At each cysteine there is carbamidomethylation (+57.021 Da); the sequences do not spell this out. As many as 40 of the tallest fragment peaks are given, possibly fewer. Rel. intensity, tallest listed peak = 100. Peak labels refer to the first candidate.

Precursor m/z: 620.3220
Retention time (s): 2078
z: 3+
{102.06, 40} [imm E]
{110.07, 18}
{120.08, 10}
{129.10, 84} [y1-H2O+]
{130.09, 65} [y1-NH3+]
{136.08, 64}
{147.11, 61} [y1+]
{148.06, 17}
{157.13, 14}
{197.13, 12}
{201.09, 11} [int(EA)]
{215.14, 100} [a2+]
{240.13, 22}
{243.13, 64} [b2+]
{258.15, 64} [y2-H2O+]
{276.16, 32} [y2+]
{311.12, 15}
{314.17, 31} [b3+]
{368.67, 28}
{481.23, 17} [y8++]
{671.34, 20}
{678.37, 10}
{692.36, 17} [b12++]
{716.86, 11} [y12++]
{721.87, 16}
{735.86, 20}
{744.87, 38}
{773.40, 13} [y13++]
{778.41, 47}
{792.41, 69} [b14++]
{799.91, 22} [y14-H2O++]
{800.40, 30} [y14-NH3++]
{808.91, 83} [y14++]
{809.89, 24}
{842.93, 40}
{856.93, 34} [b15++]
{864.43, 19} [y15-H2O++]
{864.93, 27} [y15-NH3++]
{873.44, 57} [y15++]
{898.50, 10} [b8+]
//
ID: LEALSVREAREEAEEK
Reliability: 99%
Other candidates: nothing close
Mods: none; Formula: C77H131N23O30; Calculated monoisotopic mass: 1857.9432 Da; Mass error: +0.5 ppm; Explained intensity: 70%; Backbone bonds with an ion: 8 of 15; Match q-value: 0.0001; Protein match: Ran-specific GTPase-activating protein (Ranbp1, P34022); Species: Mus musculus; Precursor neutral mass: 1857.944 Da

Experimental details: Sample organism: Mus musculus. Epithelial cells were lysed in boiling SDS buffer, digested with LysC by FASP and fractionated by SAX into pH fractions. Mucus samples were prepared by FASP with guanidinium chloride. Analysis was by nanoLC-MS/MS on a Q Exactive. Recorded for this sample: fraction: SAX fraction pH 3. Fragmentation method: HCD.